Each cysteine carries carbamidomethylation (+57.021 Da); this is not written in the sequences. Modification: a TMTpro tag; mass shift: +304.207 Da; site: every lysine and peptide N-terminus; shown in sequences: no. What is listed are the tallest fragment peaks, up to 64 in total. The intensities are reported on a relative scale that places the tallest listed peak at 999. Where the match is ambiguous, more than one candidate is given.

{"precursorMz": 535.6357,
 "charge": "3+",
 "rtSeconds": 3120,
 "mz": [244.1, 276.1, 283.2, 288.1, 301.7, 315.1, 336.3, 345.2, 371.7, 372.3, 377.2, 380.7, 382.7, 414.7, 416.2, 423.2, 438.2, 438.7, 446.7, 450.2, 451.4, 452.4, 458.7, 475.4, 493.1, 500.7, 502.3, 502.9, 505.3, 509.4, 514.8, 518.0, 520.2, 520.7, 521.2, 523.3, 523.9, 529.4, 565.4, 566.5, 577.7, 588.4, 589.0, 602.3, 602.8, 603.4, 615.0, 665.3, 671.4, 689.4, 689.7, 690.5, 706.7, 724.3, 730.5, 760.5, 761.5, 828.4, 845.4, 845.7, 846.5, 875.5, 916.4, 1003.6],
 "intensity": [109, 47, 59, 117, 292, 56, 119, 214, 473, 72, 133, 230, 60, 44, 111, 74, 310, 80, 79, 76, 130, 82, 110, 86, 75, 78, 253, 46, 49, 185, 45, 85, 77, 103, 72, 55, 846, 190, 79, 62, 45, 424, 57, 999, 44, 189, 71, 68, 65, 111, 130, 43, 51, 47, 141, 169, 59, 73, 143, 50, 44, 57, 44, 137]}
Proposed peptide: VAITADQPQTTR
Confidence in the match: 0.99
Formula: C62[13C]7H118N18[15N]2O23 | Monoisotopic mass: 1603.8854 Da | Precursor error: -0.1 ppm | Cleavages seen: 9 of 11 | Protein: GTPase Era (era, A0A291Q827) | Measured neutral mass: 1603.885 Da | Residues whose order the peaks leave open: V1-A2, T11-R12
Fragment annotation: 276.1 is y2, 301.7 is y5^2, 345.2 is b4^2, 377.2 is y3, 380.7 is b5^2, 423.2 is y7^2, 438.2 is b6^2, 458.7 is y8^2, 475.4 is b2, 502.3 is b7^2, 505.3 is y4, 509.4 is y9^2, 588.4 is b3, 602.3 is y5, 615.0 is b9^2, 671.4 is b4-18, 689.4 is b4, 730.5 is y6, 760.5 is b5, 761.5 is b5 iso1, 828.4 is y7-17, 845.4 is y7, 875.5 is b6, 916.4 is y8, 1003.6 is b7

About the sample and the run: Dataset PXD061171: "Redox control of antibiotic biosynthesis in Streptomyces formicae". The sample was prepared from Streptomyces formicae. Conditions of this sample: material: whole-cell biomass; medium: SFM agar; time: 5 days growth. Proteolytic enzyme: trypsin. Data were collected with CID fragmentation on Orbitrap Eclipse. The fragment scans are low resolution (about ±0.5 m/z).